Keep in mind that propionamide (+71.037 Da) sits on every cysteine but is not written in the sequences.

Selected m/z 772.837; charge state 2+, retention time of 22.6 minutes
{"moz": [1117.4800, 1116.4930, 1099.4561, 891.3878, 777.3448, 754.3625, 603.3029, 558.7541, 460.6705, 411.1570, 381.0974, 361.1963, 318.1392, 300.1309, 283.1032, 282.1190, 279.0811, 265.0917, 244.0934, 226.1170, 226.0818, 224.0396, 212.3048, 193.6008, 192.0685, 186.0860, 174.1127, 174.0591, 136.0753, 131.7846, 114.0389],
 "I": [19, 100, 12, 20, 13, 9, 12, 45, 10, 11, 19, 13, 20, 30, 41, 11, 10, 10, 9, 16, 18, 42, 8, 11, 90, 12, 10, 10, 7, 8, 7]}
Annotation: 186.0860 (int. GQ); 226.0818 (b2-H2O); 226.1170 (int. QP); 244.0934 (b2); 283.1032 (b3-H2O); 300.1309 (int. NGQ); 361.1963 (y2); 411.1570 (b4-H2O); 558.7541 (y9++); 603.3029 (y5); 777.3448 (y6); 891.3878 (y7); 1099.4561 (y9-NH3); 1116.4930 (y9)
Rank 1: ENGQPQNCGGQWR
P(correct): 99%
Modifications: only the fixed ones
Elemental formula: C62H93N23O22S
Intensity explained: 54%
Cleavages seen: 6 of 12
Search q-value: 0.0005
From protein: Filaggrin-2 (FLG2, Q5D862)
Protein positions: 359-371
Organism: Homo sapiens
Precursor neutral mass: 1543.659 Da

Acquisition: Organism: Mus musculus. Experimental condition: strain: NIH-3T3; material: fibroblast cells; treatment: retroviral transduction of ARHGAP36-LAP; time: 24 hours after transduction; medium: DMEM with 10% calf serum; extract: LAP tandem affinity purification (anti-GFP and S-protein beads), on-bead digest. Digestion protease: trypsin.